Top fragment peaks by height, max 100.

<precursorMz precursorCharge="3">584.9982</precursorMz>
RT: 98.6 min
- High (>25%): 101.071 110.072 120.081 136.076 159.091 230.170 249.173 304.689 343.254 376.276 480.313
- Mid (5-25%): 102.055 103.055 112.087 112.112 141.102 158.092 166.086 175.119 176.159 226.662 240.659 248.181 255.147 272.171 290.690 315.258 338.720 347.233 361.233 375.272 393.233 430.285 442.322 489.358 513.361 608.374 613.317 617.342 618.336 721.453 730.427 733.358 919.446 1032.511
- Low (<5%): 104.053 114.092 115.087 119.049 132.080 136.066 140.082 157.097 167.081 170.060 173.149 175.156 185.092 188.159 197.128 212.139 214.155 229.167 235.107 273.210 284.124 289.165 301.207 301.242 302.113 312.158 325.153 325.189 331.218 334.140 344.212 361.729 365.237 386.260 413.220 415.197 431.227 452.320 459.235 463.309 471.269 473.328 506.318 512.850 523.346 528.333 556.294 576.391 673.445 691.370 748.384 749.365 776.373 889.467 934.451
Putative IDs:
1. [TMT6plex]-IHQLLWDFAQPR 0.99
Modified residues: a TMT 6/10/11-plex tag on the N-terminus; Chemical formula: C80[13C]4H126N21[15N]O19; Calculated mass: 1751.9674 Da; Mass error: +3.1 ppm; Intensity explained: 56%; Backbone bonds with an ion: 10 of 11; Precursor neutral mass: 1751.973 Da; Order not fixed by the main ion series: A9-Q10
Marked peaks: [(101.071, "immonium Q"), (110.072, "immonium H"), (112.087, "immonium R-NH3"), (120.081, "immonium F"), (158.092, "y1-NH3"), (159.091, "immonium W"), (175.119, "y1"), (230.170, "intact tag"), (240.659, "b2(2+)"), (255.147, "y2-NH3"), (272.171, "y2"), (302.113, "internal-WD"), (304.689, "b3(2+)"), (315.258, "a1"), (334.140, "internal-DFA"), (343.254, "b1"), (361.233, "b4(2+)"), (415.197, "internal-LWD"), (452.320, "a2"), (471.269, "y4"), (480.313, "b2"), (608.374, "b3"), (618.336, "y5"), (721.453, "b4"), (733.358, "y6"), (919.446, "y7"), (1032.511, "y8")]

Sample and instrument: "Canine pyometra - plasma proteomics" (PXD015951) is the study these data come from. The sample analysed here came from Canis lupus familiaris. Plasma proteome profiles of dogs with pyometra, a uterine inflammatory disease from secondary bacterial infection, were compared with clinically healthy dogs. Six healthy and six affected bitches were analysed with TMT sixplex labelling, with a pooled internal standard in each set. Lithium-heparin plasma; BCA, reduction (DTT), alkylation (IAA), acetone precipitation, trypsin digestion; TMT sixplex labelling with pooled internal standard at 126; nanoLC C18 50 cm, 120 min gradient; Q Exactive Plus DDA Top8 positive mode, HCD. Sample conditions: material: blood plasma. Digestion: trypsin. Spectra from Q Exactive Plus.